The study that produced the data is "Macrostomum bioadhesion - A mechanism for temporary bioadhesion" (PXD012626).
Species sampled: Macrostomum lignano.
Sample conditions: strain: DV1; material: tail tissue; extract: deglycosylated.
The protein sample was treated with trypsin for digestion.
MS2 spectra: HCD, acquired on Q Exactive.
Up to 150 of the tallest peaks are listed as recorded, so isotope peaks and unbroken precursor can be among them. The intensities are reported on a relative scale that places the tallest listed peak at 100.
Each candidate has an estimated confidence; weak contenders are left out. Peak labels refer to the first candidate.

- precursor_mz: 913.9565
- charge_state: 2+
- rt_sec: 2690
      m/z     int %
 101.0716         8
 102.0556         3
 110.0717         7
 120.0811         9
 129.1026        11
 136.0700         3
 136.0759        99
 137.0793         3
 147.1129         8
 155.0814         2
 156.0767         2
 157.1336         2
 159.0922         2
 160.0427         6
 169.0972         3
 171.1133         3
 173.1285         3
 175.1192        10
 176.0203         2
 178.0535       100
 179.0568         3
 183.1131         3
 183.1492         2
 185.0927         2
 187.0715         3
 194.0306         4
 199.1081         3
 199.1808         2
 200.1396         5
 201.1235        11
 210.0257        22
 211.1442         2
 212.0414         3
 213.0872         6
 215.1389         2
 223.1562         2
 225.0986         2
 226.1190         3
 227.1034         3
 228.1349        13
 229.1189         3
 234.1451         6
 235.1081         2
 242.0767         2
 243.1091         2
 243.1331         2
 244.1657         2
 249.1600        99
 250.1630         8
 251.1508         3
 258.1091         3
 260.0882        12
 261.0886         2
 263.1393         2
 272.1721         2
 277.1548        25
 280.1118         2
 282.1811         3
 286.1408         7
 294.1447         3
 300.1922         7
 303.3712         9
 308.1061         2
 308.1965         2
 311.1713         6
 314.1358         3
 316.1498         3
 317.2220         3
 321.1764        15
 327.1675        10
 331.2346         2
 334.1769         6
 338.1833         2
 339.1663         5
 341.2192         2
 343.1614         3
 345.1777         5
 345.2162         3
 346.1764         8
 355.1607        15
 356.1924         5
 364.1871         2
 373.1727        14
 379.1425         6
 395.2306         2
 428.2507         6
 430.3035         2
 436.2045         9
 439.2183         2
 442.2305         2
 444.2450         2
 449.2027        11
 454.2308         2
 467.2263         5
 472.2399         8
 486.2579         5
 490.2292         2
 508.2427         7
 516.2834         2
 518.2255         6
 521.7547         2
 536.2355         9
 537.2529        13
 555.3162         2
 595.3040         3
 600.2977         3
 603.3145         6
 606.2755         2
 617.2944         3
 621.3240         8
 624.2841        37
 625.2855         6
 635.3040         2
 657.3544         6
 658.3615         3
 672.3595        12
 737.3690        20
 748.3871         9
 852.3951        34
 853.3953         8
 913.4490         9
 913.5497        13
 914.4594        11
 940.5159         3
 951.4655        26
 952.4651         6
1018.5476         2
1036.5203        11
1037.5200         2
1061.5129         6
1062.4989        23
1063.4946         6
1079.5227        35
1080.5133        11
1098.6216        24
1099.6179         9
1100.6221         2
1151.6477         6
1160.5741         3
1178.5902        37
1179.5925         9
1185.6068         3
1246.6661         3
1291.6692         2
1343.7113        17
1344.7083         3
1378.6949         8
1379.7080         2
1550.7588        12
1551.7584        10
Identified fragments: imm Q at 101.0716 | y1-H2O at 129.1026 | imm Y at 136.0759 | imm Y M+1 at 137.0793 | y1 at 147.1129 | internal IG at 171.1133 | internal SL-CO at 173.1285 | internal SL-H2O at 183.1131 | internal VQ-CO at 200.1396 | internal SL at 201.1235 | internal VQ at 228.1349 | internal N[+0.9840]I at 229.1189 | y2 at 234.1451 | internal GDS-H2O at 242.0767 | a2 at 249.1600 | a2 M+1 at 250.1630 | internal GDS at 260.0882 | internal GDS M+1 at 261.0886 | b2 at 277.1548 | internal SLV-H2O at 282.1811 | internal IGD at 286.1408 | internal SLV at 300.1922 | internal DSL at 316.1498 | y3 at 321.1764 | b3 at 334.1769 | internal LVQ at 341.2192 | internal QVN[+0.9840] at 343.1614 | internal IGDS at 373.1727 | internal SLVQ at 428.2507 | y4 at 436.2045 | internal VQVN[+0.9840] at 442.2305 | b4 at 449.2027 | y9-H2O++ at 467.2263 | a5 at 508.2427 | b5-H2O at 518.2255 | b5 at 536.2355 | y5 at 537.2529 | y6-H2O at 606.2755 | y6 at 624.2841 | y6 M+1 at 625.2855 | y7 at 737.3690 | b7 at 748.3871 | y8 at 852.3951 | y8 M+1 at 853.3953 | y9 at 951.4655 | y9 M+1 at 952.4651 | y10-H2O at 1061.5129 | y10-NH3 at 1062.4989 | y10-NH3 M+1 at 1063.4946 | y10 at 1079.5227 | y11-H2O at 1160.5741 | y11 at 1178.5902 | y11 M+1 at 1179.5925 | b11-H2O at 1185.6068 | y12 at 1291.6692 | y13 at 1378.6949 | y13 M+1 at 1379.7080 | y15 at 1550.7588 | y15 M+1 at 1551.7584
Proposed peptides:
1. YIGDSLVQVN[+0.9840]ISTDSSK (99%)
Mods: deamidation on N10 | Formula: C78H127N19O31 | Error: +2.1 ppm | Share of listed intensity explained: 59% | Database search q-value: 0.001